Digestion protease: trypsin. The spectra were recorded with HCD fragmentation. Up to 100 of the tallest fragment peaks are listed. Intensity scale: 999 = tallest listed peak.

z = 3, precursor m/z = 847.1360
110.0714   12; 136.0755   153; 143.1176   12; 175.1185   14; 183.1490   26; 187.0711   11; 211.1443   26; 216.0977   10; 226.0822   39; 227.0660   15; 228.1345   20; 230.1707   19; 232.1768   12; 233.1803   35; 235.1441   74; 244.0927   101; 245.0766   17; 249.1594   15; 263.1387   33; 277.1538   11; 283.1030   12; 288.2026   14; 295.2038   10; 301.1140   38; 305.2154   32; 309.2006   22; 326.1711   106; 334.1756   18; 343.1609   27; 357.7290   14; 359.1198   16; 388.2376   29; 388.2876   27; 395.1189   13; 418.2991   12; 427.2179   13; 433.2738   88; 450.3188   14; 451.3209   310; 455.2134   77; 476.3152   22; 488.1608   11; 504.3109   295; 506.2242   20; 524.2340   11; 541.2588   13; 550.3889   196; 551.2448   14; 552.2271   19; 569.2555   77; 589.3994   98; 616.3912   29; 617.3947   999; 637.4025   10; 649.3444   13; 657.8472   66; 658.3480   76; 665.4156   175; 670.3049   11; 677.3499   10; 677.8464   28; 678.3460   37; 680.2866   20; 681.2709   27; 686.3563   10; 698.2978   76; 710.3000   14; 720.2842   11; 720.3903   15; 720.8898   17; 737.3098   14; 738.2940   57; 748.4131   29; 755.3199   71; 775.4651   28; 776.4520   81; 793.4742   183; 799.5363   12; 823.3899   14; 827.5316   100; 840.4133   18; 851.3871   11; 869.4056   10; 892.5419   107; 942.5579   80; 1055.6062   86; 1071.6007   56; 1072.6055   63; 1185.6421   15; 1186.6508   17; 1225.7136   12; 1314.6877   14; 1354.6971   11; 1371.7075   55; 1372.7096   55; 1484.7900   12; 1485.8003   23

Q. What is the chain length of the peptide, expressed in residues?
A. It has 17 residues.

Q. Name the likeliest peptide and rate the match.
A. [TMTpro]-QAIPLDENEGIYVQDVK[TMTpro] - near certain

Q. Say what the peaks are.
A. 136.0755 -> immonium Y | 183.1490 -> IP-CO internal | 187.0711 -> EG internal | 211.1443 -> IP internal | 216.0977 -> EN-CO internal | 226.0822 -> EN-H2O internal | 227.0660 -> DE-H2O internal | 228.1345 -> VQ internal | 235.1441 -> YV-CO internal | 244.0927 -> EN internal | 245.0766 -> DE internal | 249.1594 -> IY-CO internal | 263.1387 -> YV internal | 277.1538 -> IY internal | 283.1030 -> NEG-H2O internal | 301.1140 -> NEG internal | 305.2154 -> tag ion | 326.1711 -> PLD internal | 334.1756 -> GIY internal | 343.1609 -> VQD internal | 359.1198 -> DEN internal | 388.2376 -> y4-H2O^2 | 433.2738 -> b1 | 451.3209 -> y1 | 455.2134 -> PLDE internal | 476.3152 -> a2 | 488.1608 -> DENE internal | 504.3109 -> b2 | 506.2242 -> YVQD internal | 550.3889 -> y2 | 569.2555 -> PLDEN internal | 589.3994 -> a3 | 617.3947 -> b3 | 665.4156 -> y3 | 698.2978 -> PLDENE internal | 775.4651 -> y4-H2O | 776.4520 -> y4-NH3 | 793.4742 -> y4 | 799.5363 -> a5 | 827.5316 -> b5 | 892.5419 -> y5 | 942.5579 -> b6 | 1055.6062 -> y6 | 1071.6007 -> b7 | 1072.6055 -> b7+i | 1185.6421 -> b8 | 1186.6508 -> b8+i | 1225.7136 -> y8 | 1314.6877 -> b9 | 1371.7075 -> b10 | 1372.7096 -> b10+i | 1484.7900 -> b11

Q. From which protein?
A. Major vault protein (MVP, Q14764), residues 378 to 394.

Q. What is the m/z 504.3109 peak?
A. The signal at m/z 504.3109 is annotated b2: the first 2 residues (QA), charge 1+.

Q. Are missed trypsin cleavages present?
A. It has none.

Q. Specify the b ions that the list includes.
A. b1, b2, b3, b5, b6, b7, b8, b9, b10 and b11.